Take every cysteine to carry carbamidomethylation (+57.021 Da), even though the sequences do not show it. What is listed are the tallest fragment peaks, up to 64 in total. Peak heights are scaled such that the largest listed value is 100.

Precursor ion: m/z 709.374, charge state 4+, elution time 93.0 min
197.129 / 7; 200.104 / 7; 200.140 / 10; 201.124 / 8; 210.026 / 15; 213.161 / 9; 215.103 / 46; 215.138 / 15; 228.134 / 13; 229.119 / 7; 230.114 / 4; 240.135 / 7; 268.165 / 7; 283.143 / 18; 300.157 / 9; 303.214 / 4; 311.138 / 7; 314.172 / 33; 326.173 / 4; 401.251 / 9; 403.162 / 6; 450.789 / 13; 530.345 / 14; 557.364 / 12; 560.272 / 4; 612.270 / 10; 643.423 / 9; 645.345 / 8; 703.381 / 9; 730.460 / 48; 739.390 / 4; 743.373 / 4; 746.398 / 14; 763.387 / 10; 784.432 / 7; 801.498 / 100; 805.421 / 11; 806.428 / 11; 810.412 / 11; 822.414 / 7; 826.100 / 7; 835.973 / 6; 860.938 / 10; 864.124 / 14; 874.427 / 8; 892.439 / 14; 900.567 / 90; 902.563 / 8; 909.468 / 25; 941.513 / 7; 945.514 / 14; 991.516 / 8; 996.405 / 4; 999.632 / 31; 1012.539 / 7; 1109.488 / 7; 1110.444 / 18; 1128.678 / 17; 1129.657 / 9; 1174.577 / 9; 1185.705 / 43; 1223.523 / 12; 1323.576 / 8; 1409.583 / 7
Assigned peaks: 303.214: y2 +KR | 530.345: y4 +QV | 643.423: y5 +L | 730.460: y6 +S | 801.498: y7 +A | 401.251: y7^2 | 900.567: y8 +V | 450.789: y8^2 | 999.632: y9 +V | 1128.678: y10 +E | 1185.705: y11 +G | 215.103: b2 +VD | 314.172: b3 +V | 197.129: int LT-H2O | 200.140: int NL-CO | 201.124: int SL | 213.161: int VL | 215.138: int LT | 228.134: int NL | 229.119: int EV | 300.157: int LGE
Peptide: VDVLTEQGDHDAAANLGEVVASLQVKR 0.90
Chemical formula: C120H200N36O43 | Calculated mass: 2833.4570 Da | Matched intensity: 57% | Bond coverage: 11 of 26 | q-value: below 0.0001 | Organism: Toxoplasma gondii | Observed mass: 2833.467 Da

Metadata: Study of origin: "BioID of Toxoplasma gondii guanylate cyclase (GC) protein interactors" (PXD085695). Sampled organism(s): Toxoplasma gondii RH. Conditions of this sample: strain: RH; material: tachyzoites (purified from human foreskin fibroblasts); treatment: biotin 160 µM; time: 18 h; medium: D10 medium on human foreskin fibroblasts; extract: streptavidin pull-down of biotinylated proteins, on-bead trypsin digest. Enzyme: trypsin. Instrument used: Q Exactive.